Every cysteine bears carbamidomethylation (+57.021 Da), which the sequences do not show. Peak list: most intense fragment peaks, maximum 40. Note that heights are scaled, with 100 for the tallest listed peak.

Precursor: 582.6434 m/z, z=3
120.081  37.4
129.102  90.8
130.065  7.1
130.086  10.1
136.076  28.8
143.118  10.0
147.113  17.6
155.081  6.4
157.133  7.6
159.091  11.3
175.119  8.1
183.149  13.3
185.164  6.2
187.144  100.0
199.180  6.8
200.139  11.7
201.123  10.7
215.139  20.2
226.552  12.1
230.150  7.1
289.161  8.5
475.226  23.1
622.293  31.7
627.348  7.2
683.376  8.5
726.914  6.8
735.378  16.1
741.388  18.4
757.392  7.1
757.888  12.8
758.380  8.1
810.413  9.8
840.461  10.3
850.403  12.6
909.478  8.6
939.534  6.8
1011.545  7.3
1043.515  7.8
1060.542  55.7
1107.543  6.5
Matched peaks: y2 289.161, y4 475.226, y5 622.293, y6 735.378, y7 850.403, y9 1060.542, b2 215.139, b9 1011.545, y9-17 1043.515, y13-18^2 757.392, y13-17^2 757.888, b11-18^2 627.348, a2 187.144, internal TK 230.150, immonium F 120.081
Sequence: TLQNTKPIDIFADRN (confident, 99%)
PTMs: none
Formula: C76H124N22O25
Calculated monoisotopic mass: 1744.9108 Da
Mass error: -1.4 ppm
Backbone bonds with an ion: 7 of 14
Protein match: DUF3352 domain-containing protein (Ferpe_0978, H9UC45)
Species: Fervidobacterium pennivorans
Neutral mass: 1744.908 Da
Termini: one end was not made by the enzyme
Order taken from the database: T1-L2, Q3-K6, P7-I8, A12-D13, R14-N15

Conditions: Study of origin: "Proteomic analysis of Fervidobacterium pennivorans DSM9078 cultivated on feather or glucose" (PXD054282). The analysed material came from Fervidobacterium pennivorans DSM 9078. Experimental condition: strain: DSM 9078; genome: CP003260. For digestion, trypsin was used. Analysis was carried out on Orbitrap Exploris 480.